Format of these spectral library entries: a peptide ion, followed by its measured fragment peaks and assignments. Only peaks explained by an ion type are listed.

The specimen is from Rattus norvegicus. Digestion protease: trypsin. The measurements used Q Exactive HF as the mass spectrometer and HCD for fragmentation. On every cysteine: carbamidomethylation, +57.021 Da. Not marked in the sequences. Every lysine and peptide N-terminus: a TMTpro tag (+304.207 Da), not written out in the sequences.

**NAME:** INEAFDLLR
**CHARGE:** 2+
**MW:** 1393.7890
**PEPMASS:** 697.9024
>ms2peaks
	120.081 ... 0.18 "imm. F"
	157.109 ... 0.02 "y1-18"
	158.092 ... 0.11 "y1-17"
	175.119 ... 0.81 "y1"
	199.180 ... 0.09 "int LL-28"
	201.123 ... 0.03 "int DL-28"
	226.082 ... 0.03 "int NE-18"
	227.175 ... 0.06 "int LL"
	229.118 ... 0.04 "int DL"
	244.093 ... 0.16 "int NE"
	263.103 ... 0.08 "int FD"
	271.176 ... 0.15 "y2-17"
	288.203 ... 0.10 "y2"
	297.119 ... 0.04 "int NEA-18"
	305.214 ... 0.16 "cleaved tag"
	315.130 ... 0.16 "int NEA"
	334.139 ... 0.11 "int AFD"
	376.186 ... 0.04 "int FDL"
	384.261 ... 0.06 "y3-17"
	390.303 ... 0.13 "a1"
	401.287 ... 1.00 "y3"
	418.298 ... 0.20 "b1"
	447.224 ... 0.03 "int AFDL"
	463.182 ... 0.03 "int EAFD"
	499.287 ... 0.06 "y4-17"
	516.313 ... 0.07 "y4"
	532.342 ... 0.11 "b2"
	633.389 ... 0.04 "a3"
	661.384 ... 0.21 "b3"
	663.383 ... 0.04 "y5"
	732.421 ... 0.17 "b4"
	734.420 ... 0.25 "y6"
	863.463 ... 0.07 "y7"
	879.489 ... 0.03 "b5"
	960.478 ... 0.05 "y8-17"
	977.505 ... 0.09 "y8"
	994.517 ... 0.25 "b6"
Confidence: 99%

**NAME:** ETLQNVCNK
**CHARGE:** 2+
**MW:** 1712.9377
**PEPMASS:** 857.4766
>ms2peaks
	243.109 ... 0.07 "int QN"
	305.214 ... 0.61 "cleaved tag"
	406.262 ... 0.25 "a1"
	434.257 ... 1.00 "b1"
	451.320 ... 0.50 "y1"
	507.310 ... 0.15 "a2"
	517.294 ... 0.11 "b2-18"
	535.305 ... 0.74 "b2"
	565.363 ... 0.30 "y2"
	620.394 ... 0.23 "a3"
	630.378 ... 0.15 "b3-18"
	648.389 ... 0.51 "b3"
	725.394 ... 0.64 "y3"
	748.452 ... 0.15 "a4"
	776.447 ... 0.56 "b4"
	824.461 ... 0.19 "y4"
	862.495 ... 0.12 "a5"
	873.462 ... 0.07 "b5-17"
	890.490 ... 0.70 "b5"
	938.505 ... 0.24 "y5"
	961.563 ... 0.10 "a6"
	989.559 ... 0.29 "b6"
	1049.536 ... 0.07 "y6-17"
	1066.564 ... 0.09 "y6"
	1149.589 ... 0.07 "b7"
Confidence: 99%